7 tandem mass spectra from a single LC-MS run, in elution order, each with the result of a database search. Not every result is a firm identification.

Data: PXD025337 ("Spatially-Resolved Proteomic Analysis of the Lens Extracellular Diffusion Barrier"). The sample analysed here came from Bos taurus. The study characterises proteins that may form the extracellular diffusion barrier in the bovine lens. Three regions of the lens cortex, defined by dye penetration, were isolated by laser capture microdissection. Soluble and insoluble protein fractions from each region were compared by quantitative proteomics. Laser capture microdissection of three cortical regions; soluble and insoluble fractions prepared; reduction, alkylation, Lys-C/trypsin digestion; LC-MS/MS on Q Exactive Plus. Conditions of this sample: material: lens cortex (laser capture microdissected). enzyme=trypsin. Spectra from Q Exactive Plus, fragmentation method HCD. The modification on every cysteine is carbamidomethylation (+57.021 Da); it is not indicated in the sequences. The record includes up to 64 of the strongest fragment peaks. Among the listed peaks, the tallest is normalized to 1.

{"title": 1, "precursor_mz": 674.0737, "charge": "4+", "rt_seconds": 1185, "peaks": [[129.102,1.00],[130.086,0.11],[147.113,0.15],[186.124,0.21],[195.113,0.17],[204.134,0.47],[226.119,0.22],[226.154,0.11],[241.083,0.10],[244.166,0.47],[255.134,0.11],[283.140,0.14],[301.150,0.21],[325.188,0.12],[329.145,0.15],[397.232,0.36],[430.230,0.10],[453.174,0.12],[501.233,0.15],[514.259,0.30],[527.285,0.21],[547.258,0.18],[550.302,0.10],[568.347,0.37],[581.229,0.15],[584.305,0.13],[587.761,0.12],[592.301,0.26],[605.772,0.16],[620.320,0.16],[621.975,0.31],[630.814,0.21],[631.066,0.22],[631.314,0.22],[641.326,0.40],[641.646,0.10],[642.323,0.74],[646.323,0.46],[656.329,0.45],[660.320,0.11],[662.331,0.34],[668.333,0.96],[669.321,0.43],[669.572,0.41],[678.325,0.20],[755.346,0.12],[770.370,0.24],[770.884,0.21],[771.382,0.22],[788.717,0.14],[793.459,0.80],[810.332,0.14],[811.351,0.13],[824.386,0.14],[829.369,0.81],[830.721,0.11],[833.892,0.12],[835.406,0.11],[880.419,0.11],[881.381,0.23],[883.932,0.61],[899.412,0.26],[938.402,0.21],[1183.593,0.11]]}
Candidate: EPPEDIWADDVDRRVQFGIDNGK + a sodium ion in place of a proton (+21.982 Da) (site open) (prob. 40%); or another sequence or form (prob. 60%)
Fragment matches: 129.102 (y1-H2O), 130.086 (y1-NH3), 147.113 (y1), 186.124 (y2-H2O), 204.134 (y2), 301.150 (y3-NH3), 669.572 (p-H2O 4+), 755.346 (y7-NH3), 830.721 (b21 3+)

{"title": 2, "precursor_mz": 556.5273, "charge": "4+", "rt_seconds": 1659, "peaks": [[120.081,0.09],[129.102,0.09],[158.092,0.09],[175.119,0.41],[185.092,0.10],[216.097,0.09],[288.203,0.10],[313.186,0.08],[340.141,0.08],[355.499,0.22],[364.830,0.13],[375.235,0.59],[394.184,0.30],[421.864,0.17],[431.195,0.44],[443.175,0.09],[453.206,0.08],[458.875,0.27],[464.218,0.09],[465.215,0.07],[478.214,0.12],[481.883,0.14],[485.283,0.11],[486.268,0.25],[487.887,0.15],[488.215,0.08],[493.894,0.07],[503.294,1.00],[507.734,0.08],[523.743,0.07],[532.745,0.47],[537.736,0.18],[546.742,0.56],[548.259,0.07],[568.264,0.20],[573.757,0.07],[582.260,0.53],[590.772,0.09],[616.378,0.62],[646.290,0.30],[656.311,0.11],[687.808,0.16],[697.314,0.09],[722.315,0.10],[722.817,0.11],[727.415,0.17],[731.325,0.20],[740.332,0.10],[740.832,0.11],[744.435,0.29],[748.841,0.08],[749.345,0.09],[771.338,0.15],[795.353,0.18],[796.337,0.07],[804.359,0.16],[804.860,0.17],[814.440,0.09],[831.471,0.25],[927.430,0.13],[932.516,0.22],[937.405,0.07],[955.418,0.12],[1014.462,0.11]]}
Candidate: HW(ox)REWGSHAQTSQIQSIR (prob. 45%); or H(ox)WREWGSHAQTSQIQSIR (prob. 25%); or another sequence or form (prob. 30%)
Fragment matches for the leading candidate: 158.092 (y1-NH3), 175.119 (y1), 216.097 (int(SQ)), 288.203 (y2), 340.141 (b2), 364.830 (b8 3+), 375.235 (y3), 431.195 (b10 3+), 478.214 (b7 2+), 485.283 (y4-H2O), 486.268 (y4-NH3), 493.894 (b12 3+), 503.294 (y4), 537.736 (b8-H2O 2+), 546.742 (b8 2+), 582.260 (b9 2+), 616.378 (y5), 646.290 (b10 2+), 687.808 (b11-H2O 2+), 727.415 (y6-NH3), 731.325 (b12-H2O 2+), 740.332 (b12 2+), 740.832 (b12 2+ isotope), 744.435 (y6), 795.353 (b13-H2O 2+), 804.359 (b13 2+), 804.860 (b13 2+ isotope), 814.440 (y7-NH3), 831.471 (y7), 932.516 (y8), 937.405 (b7-H2O), 955.418 (b7)

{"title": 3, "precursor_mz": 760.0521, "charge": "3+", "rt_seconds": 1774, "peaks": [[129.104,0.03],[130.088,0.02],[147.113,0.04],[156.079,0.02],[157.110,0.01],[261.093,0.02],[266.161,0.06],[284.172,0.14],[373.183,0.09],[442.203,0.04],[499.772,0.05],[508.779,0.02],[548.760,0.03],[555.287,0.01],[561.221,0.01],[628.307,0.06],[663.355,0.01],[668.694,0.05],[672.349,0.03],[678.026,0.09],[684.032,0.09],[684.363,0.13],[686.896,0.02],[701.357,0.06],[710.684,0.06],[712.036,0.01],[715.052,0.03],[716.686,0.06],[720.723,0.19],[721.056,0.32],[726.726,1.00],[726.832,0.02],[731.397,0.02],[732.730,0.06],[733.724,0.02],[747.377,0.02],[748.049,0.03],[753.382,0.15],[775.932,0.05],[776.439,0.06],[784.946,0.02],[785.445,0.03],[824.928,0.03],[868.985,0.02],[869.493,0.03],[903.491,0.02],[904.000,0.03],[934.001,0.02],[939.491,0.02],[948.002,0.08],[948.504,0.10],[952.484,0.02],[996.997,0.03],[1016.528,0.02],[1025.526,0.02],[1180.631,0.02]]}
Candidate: RTDS(ph)LSSLRPIKVDSQEHK with an M+2 precursor (prob. 85%); or another sequence or form (prob. 15%)
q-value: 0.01
Fragment matches: 130.088 (y1-NH3), 147.113 (y1), 266.161 (y2-H2O), 284.172 (y2), 373.183 (b3), 442.203 (b4-H3PO4), 499.772 (b9-H3PO4 2+), 548.760 (b9 2+), 555.287 (b5-H3PO4), 628.307 (y5), 726.726 (p-H3PO4 3+), 753.382 (p-H2O 3+), 775.932 (b14-H3PO4 2+), 776.439 (b14-H3PO4 2+ isotope), 824.928 (b14 2+), 868.985 (y15 2+), 869.493 (y15 2+ isotope), 903.491 (y16-H3PO4 2+), 904.000 (y16-H3PO4 2+ isotope), 948.002 (b17-H3PO4 2+), 948.504 (b17-H3PO4 2+ isotope), 952.484 (y16 2+), 996.997 (b17 2+), 1016.528 (b18-H3PO4 2+), 1180.631 (y10)

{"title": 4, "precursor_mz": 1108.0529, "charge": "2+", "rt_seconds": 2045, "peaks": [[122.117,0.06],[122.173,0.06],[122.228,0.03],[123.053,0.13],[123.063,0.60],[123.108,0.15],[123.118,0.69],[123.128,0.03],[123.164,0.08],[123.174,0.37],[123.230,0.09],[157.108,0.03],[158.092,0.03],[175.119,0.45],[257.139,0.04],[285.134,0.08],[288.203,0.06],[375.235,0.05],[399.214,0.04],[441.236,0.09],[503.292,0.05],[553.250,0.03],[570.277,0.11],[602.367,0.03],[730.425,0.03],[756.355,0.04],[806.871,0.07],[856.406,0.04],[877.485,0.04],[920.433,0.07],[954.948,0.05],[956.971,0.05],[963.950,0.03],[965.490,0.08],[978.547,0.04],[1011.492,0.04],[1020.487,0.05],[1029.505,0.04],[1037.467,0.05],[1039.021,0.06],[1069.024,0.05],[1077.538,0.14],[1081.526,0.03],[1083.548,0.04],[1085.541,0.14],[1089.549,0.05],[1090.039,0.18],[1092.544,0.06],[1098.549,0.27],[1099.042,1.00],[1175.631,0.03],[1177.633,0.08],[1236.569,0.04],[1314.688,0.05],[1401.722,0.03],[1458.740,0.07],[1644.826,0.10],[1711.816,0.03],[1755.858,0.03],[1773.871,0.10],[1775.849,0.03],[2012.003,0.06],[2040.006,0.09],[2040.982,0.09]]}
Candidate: HFREWGSHAQTFQVQSIR with an M+1 precursor (prob. 99%)
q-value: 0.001
Fragment matches: 157.108 (y1-H2O), 158.092 (y1-NH3), 175.119 (y1), 257.139 (a2), 285.134 (b2), 288.203 (y2), 375.235 (y3), 441.236 (b3), 503.292 (y4), 553.250 (b4-NH3), 570.277 (b4), 602.367 (y5), 730.425 (y6), 756.355 (b5), 806.871 (b13 2+), 856.406 (b14 2+), 877.485 (y7), 920.433 (b15 2+), 954.948 (b16-H2O 2+), 956.971 (y16-NH3 2+), 963.950 (b16 2+), 965.490 (y16 2+), 978.547 (y8), 1011.492 (b17-H2O 2+), 1020.487 (b17 2+), 1037.467 (b8), 1039.021 (y17 2+), 1098.549 (p-H2O 2+), 1099.042 (p-NH3 2+), 1177.633 (y10), 1236.569 (b10), 1314.688 (y11), 1401.722 (y12), 1458.740 (y13), 1644.826 (y14), 1711.816 (b14), 1755.858 (y15-H2O), 1773.871 (y15), 2040.006 (b17)

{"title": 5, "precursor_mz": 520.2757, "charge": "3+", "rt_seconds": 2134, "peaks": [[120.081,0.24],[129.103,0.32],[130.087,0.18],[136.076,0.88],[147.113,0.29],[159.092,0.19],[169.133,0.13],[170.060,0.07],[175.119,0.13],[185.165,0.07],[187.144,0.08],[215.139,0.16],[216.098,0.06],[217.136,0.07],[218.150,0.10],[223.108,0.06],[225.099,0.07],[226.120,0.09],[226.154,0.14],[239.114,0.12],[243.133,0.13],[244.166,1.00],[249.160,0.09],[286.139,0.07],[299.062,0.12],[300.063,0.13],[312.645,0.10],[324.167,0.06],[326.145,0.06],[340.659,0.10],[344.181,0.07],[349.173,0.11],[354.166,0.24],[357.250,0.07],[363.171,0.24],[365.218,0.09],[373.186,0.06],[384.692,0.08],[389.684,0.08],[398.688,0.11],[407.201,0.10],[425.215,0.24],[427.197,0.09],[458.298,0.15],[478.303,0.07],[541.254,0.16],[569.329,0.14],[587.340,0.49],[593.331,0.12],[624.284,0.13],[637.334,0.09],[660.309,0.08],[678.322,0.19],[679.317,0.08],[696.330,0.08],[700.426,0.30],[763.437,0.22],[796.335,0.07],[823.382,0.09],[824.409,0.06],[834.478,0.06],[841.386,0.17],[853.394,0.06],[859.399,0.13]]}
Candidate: VSHTPSSYIETLPK (prob. 99%)
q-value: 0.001
Fragment matches: 129.103 (y1-H2O), 130.087 (y1-NH3), 136.076 (imm. Y), 147.113 (y1), 187.144 (int(TL-CO)), 215.139 (int(TL)), 225.099 (int(SH)), 226.154 (y2-H2O), 239.114 (int(HT)), 243.133 (int(IE)), 244.166 (y2), 286.139 (int(TPS)), 324.167 (b3), 326.145 (int(SHT)), 344.181 (int(IET)), 357.250 (y3), 407.201 (b4-H2O), 425.215 (b4), 458.298 (y4), 569.329 (y5-H2O), 587.340 (y5), 678.322 (b7-H2O), 696.330 (b7), 700.426 (y6), 841.386 (b8-H2O), 859.399 (b8)

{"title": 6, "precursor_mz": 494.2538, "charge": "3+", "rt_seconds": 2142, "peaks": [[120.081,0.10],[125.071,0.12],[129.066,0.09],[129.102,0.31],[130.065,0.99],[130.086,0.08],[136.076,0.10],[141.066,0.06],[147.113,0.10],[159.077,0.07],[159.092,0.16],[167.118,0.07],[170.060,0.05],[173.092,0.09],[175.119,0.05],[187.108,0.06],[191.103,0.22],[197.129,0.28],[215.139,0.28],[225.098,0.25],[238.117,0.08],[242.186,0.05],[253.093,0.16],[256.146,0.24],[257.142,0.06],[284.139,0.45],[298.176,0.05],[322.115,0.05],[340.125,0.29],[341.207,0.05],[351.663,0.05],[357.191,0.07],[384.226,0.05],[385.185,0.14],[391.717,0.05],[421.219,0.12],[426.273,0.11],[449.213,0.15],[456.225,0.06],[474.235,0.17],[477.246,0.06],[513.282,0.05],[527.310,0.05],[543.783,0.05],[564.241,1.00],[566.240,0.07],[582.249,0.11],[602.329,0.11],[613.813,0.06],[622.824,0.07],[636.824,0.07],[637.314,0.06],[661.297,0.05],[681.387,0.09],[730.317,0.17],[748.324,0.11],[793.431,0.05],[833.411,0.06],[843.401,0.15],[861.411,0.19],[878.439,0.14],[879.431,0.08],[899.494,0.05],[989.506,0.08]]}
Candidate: EISHDPSLKPWTA (prob. 85%); or another sequence or form (prob. 15%)
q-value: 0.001
Fragment matches: 159.092 (imm. W), 173.092 (y2-H2O), 191.103 (y2), 215.139 (a2), 298.176 (int(PSL)), 322.115 (int(SHD-H2O)), 340.125 (int(SHD)), 385.185 (int(PWT)), 426.273 (int(PSLK)), 449.213 (b4-H2O), 456.225 (y4-H2O), 474.235 (y4), 513.282 (int(KPWT)), 543.783 (b10-H2O 2+), 564.241 (b5-H2O), 582.249 (b5), 602.329 (y5), 636.824 (b11-H2O 2+), 637.314 (b11-NH3 2+), 661.297 (b6-H2O), 748.324 (b7-H2O), 861.411 (b8-H2O), 879.431 (b8), 899.494 (y8), 989.506 (b9-H2O)

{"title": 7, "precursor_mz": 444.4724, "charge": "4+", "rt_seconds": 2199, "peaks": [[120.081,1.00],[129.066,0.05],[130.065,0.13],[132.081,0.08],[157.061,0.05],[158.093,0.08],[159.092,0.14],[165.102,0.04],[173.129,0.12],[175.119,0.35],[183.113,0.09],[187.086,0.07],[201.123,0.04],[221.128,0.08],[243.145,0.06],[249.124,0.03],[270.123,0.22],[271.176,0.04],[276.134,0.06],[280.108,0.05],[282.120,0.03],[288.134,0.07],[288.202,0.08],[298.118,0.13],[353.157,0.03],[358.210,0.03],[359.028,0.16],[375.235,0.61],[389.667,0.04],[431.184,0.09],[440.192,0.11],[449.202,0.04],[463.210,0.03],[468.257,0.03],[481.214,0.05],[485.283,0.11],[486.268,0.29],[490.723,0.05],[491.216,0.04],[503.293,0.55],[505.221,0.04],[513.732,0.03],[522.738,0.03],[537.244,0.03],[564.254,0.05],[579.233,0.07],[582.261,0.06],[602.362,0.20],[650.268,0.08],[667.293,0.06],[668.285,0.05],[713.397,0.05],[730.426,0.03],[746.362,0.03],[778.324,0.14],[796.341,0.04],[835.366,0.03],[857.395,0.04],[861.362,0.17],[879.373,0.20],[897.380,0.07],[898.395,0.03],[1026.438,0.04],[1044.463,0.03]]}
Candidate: EWGSHAQTFQVQSIR with an M+1 precursor (prob. 99%)
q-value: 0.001
Fragment matches: 120.081 (imm. F), 158.093 (y1-NH3), 159.092 (imm. W), 173.129 (int(SI-CO)), 175.119 (y1), 183.113 (int(SI-H2O)), 201.123 (int(SI)), 221.128 (int(TF-CO)), 243.145 (y4-H2O 2+), 249.124 (int(TF)), 271.176 (y2-NH3), 276.134 (int(FQ)), 282.120 (int(GSH)), 288.134 (a2), 288.202 (y2), 298.118 (b2-H2O), 353.157 (int(GSHA)), 358.210 (y3-NH3), 375.235 (y3), 389.667 (b7-H2O 2+), 440.192 (b8-H2O 2+), 449.202 (b8 2+), 485.283 (y4-H2O), 486.268 (y4-NH3), 503.293 (y4), 513.732 (b9-H2O 2+), 522.738 (b9 2+), 579.233 (b5-H2O), 602.362 (y5), 650.268 (b6-H2O), 668.285 (b6), 713.397 (y6-NH3), 730.426 (y6), 778.324 (b7-H2O), 796.341 (b7), 879.373 (b8-H2O), 897.380 (b8), 1026.438 (b9-H2O), 1044.463 (b9)